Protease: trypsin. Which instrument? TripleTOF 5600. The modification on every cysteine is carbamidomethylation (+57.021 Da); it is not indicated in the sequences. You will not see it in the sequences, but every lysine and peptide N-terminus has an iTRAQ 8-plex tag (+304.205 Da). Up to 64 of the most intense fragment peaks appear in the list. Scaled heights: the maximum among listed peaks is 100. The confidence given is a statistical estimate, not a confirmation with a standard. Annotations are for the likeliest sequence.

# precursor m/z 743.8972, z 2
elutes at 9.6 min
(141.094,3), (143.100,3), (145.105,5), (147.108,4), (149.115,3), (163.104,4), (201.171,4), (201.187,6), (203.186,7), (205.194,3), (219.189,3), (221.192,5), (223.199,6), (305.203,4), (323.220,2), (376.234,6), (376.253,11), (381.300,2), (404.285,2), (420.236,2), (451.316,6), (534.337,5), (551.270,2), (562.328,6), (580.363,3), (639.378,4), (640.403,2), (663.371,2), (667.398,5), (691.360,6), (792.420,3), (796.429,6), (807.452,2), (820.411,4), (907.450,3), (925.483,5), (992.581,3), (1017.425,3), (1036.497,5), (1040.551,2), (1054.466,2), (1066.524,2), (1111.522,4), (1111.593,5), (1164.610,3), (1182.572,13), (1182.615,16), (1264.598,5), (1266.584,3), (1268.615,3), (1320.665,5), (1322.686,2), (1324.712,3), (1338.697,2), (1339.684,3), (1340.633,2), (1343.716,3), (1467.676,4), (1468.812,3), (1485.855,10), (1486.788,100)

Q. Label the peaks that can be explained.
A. 451.316 is y1 +K | 580.363 is y2 +E | 667.398 is y3 +S | 796.429 is y4 +E | 925.483 is y5 +E | 376.253 is b1 +A | 562.328 is b2 +W | 691.360 is b3 +E | 820.411 is b4 +E | 907.450 is b5 +S | 1036.497 is b6 +E | 534.337 is a2 | 663.371 is a3 | 792.420 is a4

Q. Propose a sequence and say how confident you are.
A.
- AWEESEK (prob. 99%)